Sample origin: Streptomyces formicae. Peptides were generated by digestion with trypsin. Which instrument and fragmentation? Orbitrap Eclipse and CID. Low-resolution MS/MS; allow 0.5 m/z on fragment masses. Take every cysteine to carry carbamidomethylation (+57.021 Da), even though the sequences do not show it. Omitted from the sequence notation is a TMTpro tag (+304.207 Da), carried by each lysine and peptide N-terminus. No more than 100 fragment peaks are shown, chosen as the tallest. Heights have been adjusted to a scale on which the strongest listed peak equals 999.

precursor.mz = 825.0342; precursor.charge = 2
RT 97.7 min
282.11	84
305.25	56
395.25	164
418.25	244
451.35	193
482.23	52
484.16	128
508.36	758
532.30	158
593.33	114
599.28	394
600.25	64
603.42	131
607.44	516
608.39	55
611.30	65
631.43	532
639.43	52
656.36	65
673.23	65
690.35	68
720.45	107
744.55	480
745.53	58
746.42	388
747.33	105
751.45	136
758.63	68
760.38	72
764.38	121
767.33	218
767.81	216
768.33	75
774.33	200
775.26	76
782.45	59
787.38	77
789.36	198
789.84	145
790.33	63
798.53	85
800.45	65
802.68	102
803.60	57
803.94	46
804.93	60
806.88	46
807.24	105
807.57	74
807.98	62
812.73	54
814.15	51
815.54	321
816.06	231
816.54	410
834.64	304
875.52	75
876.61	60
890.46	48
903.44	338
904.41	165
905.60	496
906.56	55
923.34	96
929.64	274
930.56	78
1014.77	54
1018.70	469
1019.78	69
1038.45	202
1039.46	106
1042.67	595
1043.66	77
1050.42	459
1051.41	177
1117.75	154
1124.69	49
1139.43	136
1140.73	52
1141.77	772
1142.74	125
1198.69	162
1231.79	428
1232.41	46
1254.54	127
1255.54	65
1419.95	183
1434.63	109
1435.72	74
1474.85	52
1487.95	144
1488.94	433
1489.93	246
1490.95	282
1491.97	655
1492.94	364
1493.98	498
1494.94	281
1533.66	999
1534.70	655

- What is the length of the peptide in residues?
  Number of residues: 10.

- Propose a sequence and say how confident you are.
    LNVLANIVGK	99%

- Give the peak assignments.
  b1 at 418.25, y1 at 451.35, y2 at 508.36, b2 at 532.30, a3 at 603.42, y3 at 607.44, y3 M+1 at 608.39, b3 at 631.43, y4 at 720.45, b4 at 744.55, b4 M+1 at 745.53, b5-NH3 at 798.53, b5 at 815.54, precursor-H2O²⁺ at 816.06, y5 at 834.64, y6 at 905.60, y6 M+1 at 906.56, b6 at 929.64, b6 M+1 at 930.56, a7 at 1014.77, y7 at 1018.70, y7 M+1 at 1019.78, b7 at 1042.67, b7 M+1 at 1043.66, y8 at 1117.75, b8-NH3 at 1124.69, b8 at 1141.77, b8 M+1 at 1142.74, b9 at 1198.69, y9 at 1231.79